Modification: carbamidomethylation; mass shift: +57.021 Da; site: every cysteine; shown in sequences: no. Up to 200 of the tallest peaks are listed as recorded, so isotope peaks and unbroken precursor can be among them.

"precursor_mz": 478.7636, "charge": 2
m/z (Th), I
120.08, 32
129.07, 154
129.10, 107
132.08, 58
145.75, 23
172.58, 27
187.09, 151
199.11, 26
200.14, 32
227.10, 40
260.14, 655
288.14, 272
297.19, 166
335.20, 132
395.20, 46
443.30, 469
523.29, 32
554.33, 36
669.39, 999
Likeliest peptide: TWPEPAKK
Probability correct: 80%
Also possible: another sequence or form (confidence 20%)
Peak assignments: y6 at 669.39 | a2 at 260.14 | y4 at 443.30 | b2 at 288.14 | int PAK at 297.19 | y6++ at 335.20 | y1-H2O at 129.10 | int PE at 227.10 | y5-H2O at 554.33 | int PEPAK at 523.29 | int AK at 200.14 | int PE-CO at 199.11

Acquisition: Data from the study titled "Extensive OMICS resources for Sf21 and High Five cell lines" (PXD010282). Species listed for the study: Spodoptera frugiperda and Trichoplusia ni. The sample: strain: High Five; material: cells; extract: tryptic peptides, high pH reversed-phase prefractionated; method: MaxQuant Andromeda peak list, HCD FTMS. The digesting enzyme was trypsin. Processing: isotope clusters collapsed and converted to charge 1; other peaks left as measured.